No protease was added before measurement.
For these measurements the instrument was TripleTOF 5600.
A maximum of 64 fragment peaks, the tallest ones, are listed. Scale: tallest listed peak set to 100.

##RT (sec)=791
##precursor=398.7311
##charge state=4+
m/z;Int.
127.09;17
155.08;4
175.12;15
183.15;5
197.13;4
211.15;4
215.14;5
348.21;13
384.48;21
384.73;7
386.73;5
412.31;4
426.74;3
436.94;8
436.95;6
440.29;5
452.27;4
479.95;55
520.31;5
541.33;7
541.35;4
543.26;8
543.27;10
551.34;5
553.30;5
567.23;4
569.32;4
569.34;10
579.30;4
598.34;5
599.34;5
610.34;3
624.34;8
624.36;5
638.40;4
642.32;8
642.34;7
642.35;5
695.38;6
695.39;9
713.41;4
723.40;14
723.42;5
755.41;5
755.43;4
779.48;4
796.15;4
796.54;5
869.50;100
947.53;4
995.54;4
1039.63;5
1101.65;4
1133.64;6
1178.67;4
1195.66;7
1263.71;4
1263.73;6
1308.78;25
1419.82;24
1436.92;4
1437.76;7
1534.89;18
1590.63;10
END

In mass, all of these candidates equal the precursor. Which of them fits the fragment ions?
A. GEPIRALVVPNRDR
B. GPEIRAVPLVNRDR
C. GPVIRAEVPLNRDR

Selected: B, GPEIRAVPLVNRDR.

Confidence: 99%
Peak identities: b(2) 155.08 | y(1) 175.12 | int(VP) 197.13 | y(13)^4 384.48 | y(13)^4 iso1 384.73 | y(6)^2 386.73 | y(7)-NH3^2 426.74 | y(11)^3 436.94 | y(12)^3 479.95 | y(9)^2 520.31 | y(4)-NH3 543.26 | b(5) 553.30 | b(6) 624.34 | y(5)-NH3 642.34 | int(PLVNRD) 695.39 | b(7) 723.42 | y(6)-NH3 755.41 | y(7) 869.50 | y(10)-NH3 1178.67 | y(11) 1308.78 | y(12)-H2O 1419.82 | y(13) 1534.89